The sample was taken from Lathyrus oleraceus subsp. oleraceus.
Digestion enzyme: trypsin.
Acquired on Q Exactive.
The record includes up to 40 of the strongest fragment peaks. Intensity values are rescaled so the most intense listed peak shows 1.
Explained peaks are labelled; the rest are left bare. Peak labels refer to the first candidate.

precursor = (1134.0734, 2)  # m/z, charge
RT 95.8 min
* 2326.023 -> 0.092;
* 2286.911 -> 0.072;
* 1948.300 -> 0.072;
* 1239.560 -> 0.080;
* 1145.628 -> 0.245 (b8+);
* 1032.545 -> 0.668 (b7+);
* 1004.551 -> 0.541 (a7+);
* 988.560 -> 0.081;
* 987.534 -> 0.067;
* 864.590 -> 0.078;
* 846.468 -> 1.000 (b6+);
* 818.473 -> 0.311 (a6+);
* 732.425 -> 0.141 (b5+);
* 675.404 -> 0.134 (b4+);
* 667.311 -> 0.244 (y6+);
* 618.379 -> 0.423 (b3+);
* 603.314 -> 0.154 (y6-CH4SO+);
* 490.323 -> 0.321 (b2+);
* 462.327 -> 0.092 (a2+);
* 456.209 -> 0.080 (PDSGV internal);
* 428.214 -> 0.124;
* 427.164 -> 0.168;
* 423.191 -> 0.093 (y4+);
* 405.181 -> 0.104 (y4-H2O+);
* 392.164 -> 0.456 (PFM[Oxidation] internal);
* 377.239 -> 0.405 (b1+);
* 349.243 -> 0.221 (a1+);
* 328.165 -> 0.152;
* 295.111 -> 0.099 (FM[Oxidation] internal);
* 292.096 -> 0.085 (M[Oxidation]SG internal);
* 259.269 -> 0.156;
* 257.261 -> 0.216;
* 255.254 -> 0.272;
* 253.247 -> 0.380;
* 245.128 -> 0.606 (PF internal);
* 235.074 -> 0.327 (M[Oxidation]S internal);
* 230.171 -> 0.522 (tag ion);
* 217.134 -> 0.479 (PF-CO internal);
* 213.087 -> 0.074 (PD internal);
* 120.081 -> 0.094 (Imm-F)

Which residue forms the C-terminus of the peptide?
Residue: leucine or isoleucine (L/I).

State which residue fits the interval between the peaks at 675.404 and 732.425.
Observed difference: 57.021. Matching residue: glycine (G). Residue mass: 57.021.

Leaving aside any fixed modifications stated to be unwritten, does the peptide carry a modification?
Yep: a TMT 6/10/11-plex tag on the N-terminus and oxidation on M16.

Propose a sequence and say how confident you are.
{"[TMT6plex]-FLQGGNWIPDSGVPFM[Oxidation]SGI": "99%"}

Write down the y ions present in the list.
y4 and y6.